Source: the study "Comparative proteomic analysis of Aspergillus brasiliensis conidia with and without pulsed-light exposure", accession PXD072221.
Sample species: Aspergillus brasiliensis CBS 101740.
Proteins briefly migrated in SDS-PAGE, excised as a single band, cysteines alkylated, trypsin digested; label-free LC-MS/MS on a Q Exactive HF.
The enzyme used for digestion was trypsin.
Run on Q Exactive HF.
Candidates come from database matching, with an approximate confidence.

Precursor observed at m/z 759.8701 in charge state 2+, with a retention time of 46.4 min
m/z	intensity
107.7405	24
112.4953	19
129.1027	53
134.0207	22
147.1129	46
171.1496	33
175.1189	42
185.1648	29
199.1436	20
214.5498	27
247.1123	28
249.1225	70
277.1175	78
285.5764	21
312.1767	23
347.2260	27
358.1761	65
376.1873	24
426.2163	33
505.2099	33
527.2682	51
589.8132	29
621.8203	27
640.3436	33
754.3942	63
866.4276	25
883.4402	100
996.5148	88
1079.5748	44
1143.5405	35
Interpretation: EFVM[Oxidation]LENLTNHR
Confidence: firm
PTMs: oxidation on M4; Elemental formula: C65H103N19O21S; Calculated mass: 1517.7297 Da; Explained intensity: 70%; Cleavages seen: 10 of 11; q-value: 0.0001; Taxon: Aspergillus brasiliensis; Stretches of unproven order: E1-F2
Peaks accounted for: y_1+ 175.1189, y_2+ 312.1767, y_3+ 426.2163, y_4+ 527.2682, y_5+ 640.3436, y_6+ 754.3942, y_7+ 883.4402, y_8+ 996.5148, y_9+ 1143.5405, y_10++ 621.8203, b_2+ 277.1175, b_3+ 376.1873, y_7-NH3+ 866.4276, y_10-CH4SO++ 589.8132, b_3-H2O+ 358.1761, b_4-H2O+ 505.2099, a_2+ 249.1225, int VM[Oxidation] 247.1123